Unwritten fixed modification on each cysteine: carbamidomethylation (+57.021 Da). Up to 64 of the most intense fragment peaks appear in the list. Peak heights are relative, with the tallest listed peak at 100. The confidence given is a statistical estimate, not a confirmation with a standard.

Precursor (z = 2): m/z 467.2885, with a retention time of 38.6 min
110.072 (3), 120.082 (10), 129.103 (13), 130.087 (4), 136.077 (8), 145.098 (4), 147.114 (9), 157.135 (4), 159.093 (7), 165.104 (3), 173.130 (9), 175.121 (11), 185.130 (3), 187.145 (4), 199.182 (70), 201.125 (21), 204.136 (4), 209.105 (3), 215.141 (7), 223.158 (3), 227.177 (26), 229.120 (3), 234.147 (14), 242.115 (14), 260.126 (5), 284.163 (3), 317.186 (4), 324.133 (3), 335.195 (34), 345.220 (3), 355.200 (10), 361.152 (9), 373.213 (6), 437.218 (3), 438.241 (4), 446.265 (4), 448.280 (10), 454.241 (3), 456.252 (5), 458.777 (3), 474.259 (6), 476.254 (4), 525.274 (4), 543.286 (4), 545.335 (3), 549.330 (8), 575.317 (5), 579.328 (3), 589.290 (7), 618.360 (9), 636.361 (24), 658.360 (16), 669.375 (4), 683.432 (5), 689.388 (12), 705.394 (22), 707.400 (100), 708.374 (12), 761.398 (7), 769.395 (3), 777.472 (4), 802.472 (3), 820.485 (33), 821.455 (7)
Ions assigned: y1 (147.114); y2 (234.147); y3 (335.195); y4 (448.280); y5 (549.330); y6 (636.361); y7 (707.400); y8 (820.485); b2 (227.177); y1-H2O (129.103); y1-NH3 (130.087); y3-H2O (317.186); y7-H2O (689.388); y8-H2O (802.472); a2 (199.182); parent-NH3++ (458.777); internal LA-CO (157.135); internal LA (185.130); internal TI-CO (187.145); internal TI (215.141); internal AST-H2O (242.115); internal AST (260.126); internal LAST (373.213)
Proposed peptide: ILASTITSK - 99%
Elemental formula: C41H76N10O14
Mass error: +8.8 ppm
Bond coverage: 8 of 8
Measured neutral mass: 932.562 Da

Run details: Protease used: trypsin. For these measurements the instrument was Orbitrap Fusion Lumos and fragmentation was done by HCD.